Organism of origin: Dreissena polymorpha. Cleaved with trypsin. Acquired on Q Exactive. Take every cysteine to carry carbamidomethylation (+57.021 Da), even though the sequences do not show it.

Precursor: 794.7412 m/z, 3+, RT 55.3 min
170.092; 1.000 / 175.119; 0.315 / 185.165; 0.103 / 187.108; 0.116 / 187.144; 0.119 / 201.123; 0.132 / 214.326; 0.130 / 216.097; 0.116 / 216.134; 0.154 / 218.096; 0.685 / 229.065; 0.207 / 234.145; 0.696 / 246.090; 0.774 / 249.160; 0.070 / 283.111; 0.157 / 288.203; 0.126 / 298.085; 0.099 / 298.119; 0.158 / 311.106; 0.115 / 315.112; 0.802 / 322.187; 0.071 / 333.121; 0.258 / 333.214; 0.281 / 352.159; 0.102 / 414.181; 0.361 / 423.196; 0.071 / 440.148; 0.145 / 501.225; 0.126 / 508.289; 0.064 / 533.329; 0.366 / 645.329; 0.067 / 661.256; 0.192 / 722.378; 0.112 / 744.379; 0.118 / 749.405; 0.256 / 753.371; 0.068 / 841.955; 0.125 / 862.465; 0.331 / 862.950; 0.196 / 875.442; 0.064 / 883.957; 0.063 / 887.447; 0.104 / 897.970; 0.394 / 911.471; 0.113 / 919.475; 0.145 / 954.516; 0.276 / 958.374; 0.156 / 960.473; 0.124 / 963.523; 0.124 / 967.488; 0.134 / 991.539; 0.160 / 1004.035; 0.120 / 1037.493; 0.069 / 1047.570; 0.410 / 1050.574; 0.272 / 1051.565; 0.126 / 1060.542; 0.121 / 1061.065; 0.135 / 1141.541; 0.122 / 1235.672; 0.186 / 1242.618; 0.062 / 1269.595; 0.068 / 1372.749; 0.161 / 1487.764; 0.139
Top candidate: none found
Neutral mass: 2381.202 Da